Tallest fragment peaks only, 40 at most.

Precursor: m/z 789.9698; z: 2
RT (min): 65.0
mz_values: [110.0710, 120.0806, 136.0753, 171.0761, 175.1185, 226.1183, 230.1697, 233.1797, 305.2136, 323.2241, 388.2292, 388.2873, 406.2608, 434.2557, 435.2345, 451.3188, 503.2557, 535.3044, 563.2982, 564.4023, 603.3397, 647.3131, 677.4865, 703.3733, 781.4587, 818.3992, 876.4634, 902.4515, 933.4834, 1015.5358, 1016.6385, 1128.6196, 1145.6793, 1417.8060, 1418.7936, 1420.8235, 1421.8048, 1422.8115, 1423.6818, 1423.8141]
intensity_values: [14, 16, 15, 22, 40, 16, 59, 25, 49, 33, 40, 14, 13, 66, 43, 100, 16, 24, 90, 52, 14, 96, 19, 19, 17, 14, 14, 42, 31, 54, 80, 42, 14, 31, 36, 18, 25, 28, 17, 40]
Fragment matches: 451.3188 y(1) +K[+304.2071] | 564.4023 y(2) +I | 677.4865 y(3) +L | 1016.6385 y(6) +PQN | 1145.6793 y(7) +E | 434.2557 b(1) +[+304.2071]-E | 563.2982 b(2) +E | 902.4515 b(5) +PQN | 1015.5358 b(6) +L | 1128.6196 b(7) +I | 406.2608 a(1) | 535.3044 a(2) | 781.4587 p-17(2+) | 226.1183 int PQ | 305.2136 tag ion
Putative peptide: [+304.2071]-EEPQNLIK[+304.2071] [high]
Molecular formula: C58[13C]14H121N13[15N]4O21 | Theoretical neutral mass: 1577.9274 Da | Error: -1.5 ppm | Explained intensity: 48% | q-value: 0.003 | Stretches of unproven order: P3-N5

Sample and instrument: Source species: Homo sapiens. Proteolysis: trypsin. Setup: Orbitrap Exploris 480, HCD.